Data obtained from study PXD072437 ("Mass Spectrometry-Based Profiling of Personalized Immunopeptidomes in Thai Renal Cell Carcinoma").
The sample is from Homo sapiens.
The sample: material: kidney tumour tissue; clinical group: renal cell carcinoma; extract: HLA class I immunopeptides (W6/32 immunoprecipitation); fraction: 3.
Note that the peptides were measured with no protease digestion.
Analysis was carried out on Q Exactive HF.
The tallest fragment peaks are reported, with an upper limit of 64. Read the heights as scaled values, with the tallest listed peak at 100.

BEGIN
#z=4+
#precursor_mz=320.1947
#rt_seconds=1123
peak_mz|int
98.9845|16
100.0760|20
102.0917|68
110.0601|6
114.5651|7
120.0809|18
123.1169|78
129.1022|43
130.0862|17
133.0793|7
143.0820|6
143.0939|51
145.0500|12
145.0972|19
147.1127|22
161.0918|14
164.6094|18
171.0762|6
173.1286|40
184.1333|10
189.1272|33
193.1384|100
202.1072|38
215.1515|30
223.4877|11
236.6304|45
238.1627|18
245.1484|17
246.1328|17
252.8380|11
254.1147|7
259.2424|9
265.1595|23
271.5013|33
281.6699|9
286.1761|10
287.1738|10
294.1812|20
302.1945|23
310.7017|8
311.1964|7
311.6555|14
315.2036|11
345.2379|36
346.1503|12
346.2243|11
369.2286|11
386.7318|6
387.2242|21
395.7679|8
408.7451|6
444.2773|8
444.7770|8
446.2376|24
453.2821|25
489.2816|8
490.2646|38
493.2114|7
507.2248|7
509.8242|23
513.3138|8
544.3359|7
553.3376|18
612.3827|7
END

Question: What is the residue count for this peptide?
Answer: 11 amino acid residues.

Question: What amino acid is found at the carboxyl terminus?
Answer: It is lysine (K).

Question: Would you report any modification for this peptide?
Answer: No modifications to list.

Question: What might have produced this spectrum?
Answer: ATSIDRLKVFK
Assignment confidence: 99%
Other candidates: n/a

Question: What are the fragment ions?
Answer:
- Imm-F, 120.0809
- y1-H2O, 129.1022
- y1-NH3, 130.0862
- a2, 145.0972
- y1, 147.1127
- y2, 294.1812
- y9+++, 369.2286
- y6++, 395.7679
- y7-H2O++, 444.2773
- y7-H2O++ 13C, 444.7770
- y7++, 453.2821
- y8++, 509.8242
- y9-H2O++, 544.3359
- y9++, 553.3376

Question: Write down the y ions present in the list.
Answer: y1, y2, y6, y7, y8 and y9.